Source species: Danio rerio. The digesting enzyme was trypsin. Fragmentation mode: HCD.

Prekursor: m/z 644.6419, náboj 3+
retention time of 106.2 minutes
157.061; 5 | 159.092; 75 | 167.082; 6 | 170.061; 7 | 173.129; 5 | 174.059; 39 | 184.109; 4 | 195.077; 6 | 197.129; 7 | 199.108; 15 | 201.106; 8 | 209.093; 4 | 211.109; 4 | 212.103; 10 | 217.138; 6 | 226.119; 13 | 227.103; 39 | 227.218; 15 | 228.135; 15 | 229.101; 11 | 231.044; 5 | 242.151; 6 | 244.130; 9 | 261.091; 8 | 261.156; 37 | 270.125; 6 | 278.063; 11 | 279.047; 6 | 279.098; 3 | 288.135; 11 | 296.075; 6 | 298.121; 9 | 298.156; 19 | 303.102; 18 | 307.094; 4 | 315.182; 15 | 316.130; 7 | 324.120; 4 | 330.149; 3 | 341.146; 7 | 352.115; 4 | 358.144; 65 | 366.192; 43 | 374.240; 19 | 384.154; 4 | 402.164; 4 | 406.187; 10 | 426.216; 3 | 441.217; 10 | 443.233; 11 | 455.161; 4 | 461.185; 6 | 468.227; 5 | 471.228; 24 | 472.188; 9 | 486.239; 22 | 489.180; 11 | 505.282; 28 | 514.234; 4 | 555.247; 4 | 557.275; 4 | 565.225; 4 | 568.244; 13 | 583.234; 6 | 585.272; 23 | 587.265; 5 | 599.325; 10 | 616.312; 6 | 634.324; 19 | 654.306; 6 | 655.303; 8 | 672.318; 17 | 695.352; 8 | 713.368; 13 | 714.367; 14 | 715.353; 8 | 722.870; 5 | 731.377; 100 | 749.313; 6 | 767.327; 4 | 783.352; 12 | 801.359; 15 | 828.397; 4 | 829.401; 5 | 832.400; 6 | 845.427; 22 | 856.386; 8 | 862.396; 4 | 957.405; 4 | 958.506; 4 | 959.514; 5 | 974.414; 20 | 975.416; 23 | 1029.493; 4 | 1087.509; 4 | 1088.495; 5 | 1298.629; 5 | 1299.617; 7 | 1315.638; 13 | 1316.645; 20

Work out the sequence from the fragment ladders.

Precursor (3+) at m/z 644.6419: neutral mass 1930.904 Da.

y ladder, read from the C-terminal end, beginning with water plus a proton (19.018):
y2 261.156: +242.138 = a gap, perhaps E + L/I, or K + N
y3 374.240: +113.084 = L/I
y4 505.282: +131.042 = M
y5 634.324: +129.042 = E
y6 731.377: +97.053 = P
y7 845.427: +114.050 = N
y8 958.506: +113.079 = L/I
y(n) 1315.638: +357.132 = a gap (residues unknown)
From the final y ion to the full peptide (MH+): 616.27 = a gap (residues unknown)

b ions read from the N-terminal end; the starting point is a proton (1.007):
b1 174.059: +173.052 = M with the terminal +42.01
b2 303.102: +129.043 = E
b3 489.180: +186.078 = W
b(n) 974.414: +485.234 = a gap (residues unknown)

From b 489.180, y 1315.638 and the neutral mass: 128.10 = K

These steps get as far as [+42.0106]-MEWK[357.132 Da]LNPEML[242.138 Da], leaving the gaps open. L stands for leucine or isoleucine, which have the same mass.

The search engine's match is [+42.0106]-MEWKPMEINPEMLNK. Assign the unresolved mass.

PME accounts for the 357.132 gap (calc. 357.136).
NK accounts for the 242.138 gap (calc. 242.138).
Peptide mass: 1930.899 Da (calculated).

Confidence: almost certain
Peak assignments: 159.092 (immonium W) | 174.059 (b1) | 244.130 (y2-NH3) | 261.156 (y2) | 303.102 (b2) | 341.146 (NPE internal) | 358.144 (PME internal) | 366.192 (y6 2+) | 374.240 (y3) | 461.185 (a3) | 471.228 (PMEI internal) | 472.188 (NPEM internal) | 486.239 (KPME internal) | 489.180 (b3) | 505.282 (y4) | 585.272 (PMEIN internal) | 616.312 (y5-H2O) | 634.324 (y5) | 713.368 (y6-H2O) | 731.377 (y6) | 828.397 (y7-NH3) | 845.427 (y7) | 958.506 (y8) | 974.414 (b7) | 975.416 (b7 13C) | 1315.638 (y11) | 1316.645 (y11 13C)